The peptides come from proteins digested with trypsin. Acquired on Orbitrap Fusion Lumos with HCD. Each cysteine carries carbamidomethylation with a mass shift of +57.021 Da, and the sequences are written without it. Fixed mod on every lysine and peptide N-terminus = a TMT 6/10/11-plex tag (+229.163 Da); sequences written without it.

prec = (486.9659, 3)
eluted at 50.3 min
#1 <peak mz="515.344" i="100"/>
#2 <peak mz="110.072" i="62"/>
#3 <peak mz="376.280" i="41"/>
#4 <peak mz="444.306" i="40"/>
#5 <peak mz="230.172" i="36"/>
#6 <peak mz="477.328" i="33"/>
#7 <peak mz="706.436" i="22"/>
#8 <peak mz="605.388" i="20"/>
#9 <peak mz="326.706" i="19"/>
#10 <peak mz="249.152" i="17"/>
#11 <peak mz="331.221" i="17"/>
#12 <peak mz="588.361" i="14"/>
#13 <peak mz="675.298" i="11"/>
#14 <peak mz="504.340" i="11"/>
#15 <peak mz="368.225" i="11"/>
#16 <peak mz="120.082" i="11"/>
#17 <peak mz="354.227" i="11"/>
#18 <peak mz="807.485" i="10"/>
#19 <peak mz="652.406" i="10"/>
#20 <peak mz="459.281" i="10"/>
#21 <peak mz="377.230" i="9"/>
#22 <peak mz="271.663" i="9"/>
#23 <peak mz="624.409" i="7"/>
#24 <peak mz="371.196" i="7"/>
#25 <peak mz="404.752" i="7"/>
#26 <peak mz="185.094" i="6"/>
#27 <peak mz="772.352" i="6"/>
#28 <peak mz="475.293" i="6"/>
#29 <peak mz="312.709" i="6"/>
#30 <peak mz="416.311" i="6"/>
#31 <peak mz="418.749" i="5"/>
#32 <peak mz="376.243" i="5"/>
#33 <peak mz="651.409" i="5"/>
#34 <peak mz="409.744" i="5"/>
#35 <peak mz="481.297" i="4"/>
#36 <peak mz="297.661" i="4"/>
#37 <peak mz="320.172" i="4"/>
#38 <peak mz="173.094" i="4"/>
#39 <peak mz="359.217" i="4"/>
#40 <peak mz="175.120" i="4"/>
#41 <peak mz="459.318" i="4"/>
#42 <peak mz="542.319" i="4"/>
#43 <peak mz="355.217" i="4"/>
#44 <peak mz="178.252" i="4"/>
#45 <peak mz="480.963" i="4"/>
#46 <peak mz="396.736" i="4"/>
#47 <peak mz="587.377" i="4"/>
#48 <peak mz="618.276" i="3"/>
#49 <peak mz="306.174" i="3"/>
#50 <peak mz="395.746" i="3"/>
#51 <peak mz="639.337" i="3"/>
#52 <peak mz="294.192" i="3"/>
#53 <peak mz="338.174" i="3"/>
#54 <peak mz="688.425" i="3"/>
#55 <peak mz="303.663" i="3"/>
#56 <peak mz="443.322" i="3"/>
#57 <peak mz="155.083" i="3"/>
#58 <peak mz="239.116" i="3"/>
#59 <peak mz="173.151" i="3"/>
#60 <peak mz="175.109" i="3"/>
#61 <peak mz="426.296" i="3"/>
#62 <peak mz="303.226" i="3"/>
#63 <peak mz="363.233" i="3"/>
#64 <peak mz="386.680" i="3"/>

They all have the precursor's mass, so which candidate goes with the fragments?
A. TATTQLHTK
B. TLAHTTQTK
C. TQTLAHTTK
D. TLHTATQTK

TLAHTTQTK (B).

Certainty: 0.99
Interpreted peaks: {"H immonium": 110.072, "whole tag": 230.172, "internal HT": 239.116, "y3-H2O²⁺": 294.192, "a1": 303.226, "b4²⁺": 326.706, "b1": 331.221, "b5-H2O²⁺": 368.225, "y1": 376.280, "b5²⁺": 377.230, "a2": 416.311, "b6-H2O²⁺": 418.749, "b2-H2O": 426.296, "b2": 444.306, "y2-H2O": 459.318, "y2": 477.328, "precursor-H2O³⁺": 480.963, "precursor-H2O³⁺ 13C": 481.297, "b3": 515.344, "y3-H2O": 587.377, "y3-NH3": 588.361, "y3": 605.388, "a4": 624.409, "b4": 652.406, "y4-H2O": 688.425, "y4": 706.436, "y5": 807.485}